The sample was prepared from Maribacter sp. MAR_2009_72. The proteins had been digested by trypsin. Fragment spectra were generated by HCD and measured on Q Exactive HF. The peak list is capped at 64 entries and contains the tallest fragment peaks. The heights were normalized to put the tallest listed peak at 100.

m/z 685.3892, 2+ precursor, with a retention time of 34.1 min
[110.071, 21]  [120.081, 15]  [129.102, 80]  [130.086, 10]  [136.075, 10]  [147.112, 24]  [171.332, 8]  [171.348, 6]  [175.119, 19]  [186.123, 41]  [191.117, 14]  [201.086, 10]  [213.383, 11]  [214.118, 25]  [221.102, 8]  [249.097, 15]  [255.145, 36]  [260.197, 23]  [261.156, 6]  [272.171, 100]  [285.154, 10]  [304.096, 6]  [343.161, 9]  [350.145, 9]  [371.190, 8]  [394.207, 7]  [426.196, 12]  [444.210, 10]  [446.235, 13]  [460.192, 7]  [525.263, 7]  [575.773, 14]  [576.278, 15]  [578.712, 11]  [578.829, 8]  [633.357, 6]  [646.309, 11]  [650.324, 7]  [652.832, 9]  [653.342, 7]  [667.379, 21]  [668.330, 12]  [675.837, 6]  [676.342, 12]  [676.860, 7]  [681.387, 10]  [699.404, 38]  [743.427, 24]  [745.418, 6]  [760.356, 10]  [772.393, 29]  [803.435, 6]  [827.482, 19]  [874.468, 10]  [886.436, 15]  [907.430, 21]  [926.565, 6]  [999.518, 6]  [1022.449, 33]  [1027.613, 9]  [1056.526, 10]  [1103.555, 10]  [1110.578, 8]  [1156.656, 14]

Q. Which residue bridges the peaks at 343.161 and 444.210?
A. Difference 101.049, in line with threonine (T) (residue mass 101.048).

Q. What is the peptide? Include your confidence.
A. {"NVETVKPGGLDLK": "near certain, 99%"}

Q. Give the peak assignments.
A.
* 129.10 = y1-H2O
* 130.09 = y1-NH3
* 147.11 = y1
* 186.12 = a2
* 214.12 = b2
* 260.20 = y2
* 343.16 = b3
* 426.20 = b4-H2O
* 444.21 = b4
* 525.26 = b5-H2O
* 578.83 = y11²⁺
* 681.39 = y7-H2O
* 699.40 = y7
* 926.57 = y9
* 1027.61 = y10
* 1110.58 = b11
* 1156.66 = y11